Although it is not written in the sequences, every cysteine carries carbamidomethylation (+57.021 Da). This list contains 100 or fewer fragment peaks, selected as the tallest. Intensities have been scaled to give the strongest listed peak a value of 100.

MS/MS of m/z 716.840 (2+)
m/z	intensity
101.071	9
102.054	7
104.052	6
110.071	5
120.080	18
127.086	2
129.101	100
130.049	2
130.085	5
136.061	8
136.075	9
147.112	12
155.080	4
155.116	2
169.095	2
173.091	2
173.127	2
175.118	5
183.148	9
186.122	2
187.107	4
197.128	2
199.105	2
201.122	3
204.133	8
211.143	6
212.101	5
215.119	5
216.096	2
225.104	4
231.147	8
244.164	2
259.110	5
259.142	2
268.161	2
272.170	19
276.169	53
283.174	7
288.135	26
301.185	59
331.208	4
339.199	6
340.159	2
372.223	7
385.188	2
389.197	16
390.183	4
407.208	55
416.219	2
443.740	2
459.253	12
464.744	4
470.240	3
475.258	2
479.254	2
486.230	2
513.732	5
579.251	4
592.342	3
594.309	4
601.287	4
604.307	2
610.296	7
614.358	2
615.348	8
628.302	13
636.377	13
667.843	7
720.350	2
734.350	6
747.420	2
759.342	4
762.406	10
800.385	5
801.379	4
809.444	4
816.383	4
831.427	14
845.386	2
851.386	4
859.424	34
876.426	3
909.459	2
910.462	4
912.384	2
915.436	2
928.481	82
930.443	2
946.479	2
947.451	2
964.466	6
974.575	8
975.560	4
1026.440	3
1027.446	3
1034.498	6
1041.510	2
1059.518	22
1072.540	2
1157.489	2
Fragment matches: 147.112 y1, 204.133 y2, 301.185 y3, 372.223 y4, 459.253 y5, 615.348 y7, 762.406 y8, 513.732 y10^2+, 1157.489 y11, 579.251 y11^2+, 276.169 b2, 407.208 b3, 129.101 y1-18, 130.085 y1-17, 186.122 y2-18, 187.107 y2-17, 283.174 y3-18, 831.427 y9-98, 912.384 y9-17, 416.219 y9-98^2+, 928.481 y10-98, 464.744 y10-98^2+, 1059.518 y11-98, 594.309 y12-98^2+, 259.142 b2-17, 389.197 b3-18, 390.183 b3-17, 720.350 b6-98, 1034.498 b10-98, 667.843 precursor-98^2+, 127.086 PG-28 internal, 155.080 PG internal, 169.095 AP internal, 104.052 Imm-M, 120.080 Imm-F
Best hit: FKMPS(ph)FGVSAPGK (confident, 99%)
PTMs: phosphorylation on S5
Monoisotopic mass: 1431.6622 Da
Matched intensity: 63%
Neutral mass: 1431.665 Da
Residues whose order the peaks leave open: F1-K2, P4-S5, G7-V8

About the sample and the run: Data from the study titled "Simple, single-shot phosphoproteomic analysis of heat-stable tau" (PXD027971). Organisms in this study: Macaca mulatta and Rattus norvegicus. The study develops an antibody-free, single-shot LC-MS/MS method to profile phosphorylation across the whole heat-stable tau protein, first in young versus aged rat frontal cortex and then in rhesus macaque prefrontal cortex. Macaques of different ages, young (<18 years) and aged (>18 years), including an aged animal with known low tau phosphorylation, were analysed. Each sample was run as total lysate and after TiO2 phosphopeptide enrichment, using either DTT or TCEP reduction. The peptides come from proteins digested with trypsin. MS instrument: Q Exactive.